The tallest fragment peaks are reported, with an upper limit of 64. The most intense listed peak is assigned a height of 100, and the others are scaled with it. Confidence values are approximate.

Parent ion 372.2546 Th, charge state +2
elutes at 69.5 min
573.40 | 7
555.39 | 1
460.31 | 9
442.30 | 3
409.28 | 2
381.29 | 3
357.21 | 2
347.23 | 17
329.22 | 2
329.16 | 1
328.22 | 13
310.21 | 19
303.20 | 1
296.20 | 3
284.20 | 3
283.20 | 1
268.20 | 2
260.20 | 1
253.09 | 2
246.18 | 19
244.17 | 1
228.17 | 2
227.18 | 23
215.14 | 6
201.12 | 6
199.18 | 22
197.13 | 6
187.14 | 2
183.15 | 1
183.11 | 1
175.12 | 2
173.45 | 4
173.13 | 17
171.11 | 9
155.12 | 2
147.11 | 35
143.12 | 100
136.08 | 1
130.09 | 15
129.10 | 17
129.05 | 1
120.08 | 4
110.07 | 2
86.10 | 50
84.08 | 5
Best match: GILLTVK
Probability: 98%
PTMs: none
Theoretical neutral mass: 742.4953 Da
Precursor error: -0.8 ppm
Matched intensity: 92%
Precursor neutral mass: 742.495 Da
Residues the ladder does not order: G1-I2
Interpreted peaks: y1 = 147.11; y2 = 246.18; y3 = 347.23; y4 = 460.31; y5 = 573.40; b2 = 171.11; b3 = 284.20; y1-H2O = 129.10; y1-NH3 = 130.09; y2-H2O = 228.17; y3-H2O = 329.22; y4-H2O = 442.30; y5-H2O = 555.39; a2 = 143.12; TV-CO internal = 173.13; TV-H2O internal = 183.11; LT-CO internal = 187.14; LT-H2O internal = 197.13; IL-CO internal = 199.18; TV internal = 201.12; LT internal = 215.14; IL internal = 227.18; LLT-H2O internal = 310.21; LLT internal = 328.22; imm(K-NH3) = 84.08; imm(L/I) = 86.10

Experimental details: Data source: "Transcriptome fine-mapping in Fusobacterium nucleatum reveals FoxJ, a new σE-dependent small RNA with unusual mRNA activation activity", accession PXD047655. Sample organism: Fusobacterium nucleatum subsp. nucleatum ATCC 23726. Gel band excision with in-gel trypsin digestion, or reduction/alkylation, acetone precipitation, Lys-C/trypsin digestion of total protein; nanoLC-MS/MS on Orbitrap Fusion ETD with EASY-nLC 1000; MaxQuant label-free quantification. Sample conditions: strain: ATCC 23726; material: cells; genome: NZ_CP028109.1. enzyme=trypsin. How were the spectra acquired? On Orbitrap Fusion, using HCD.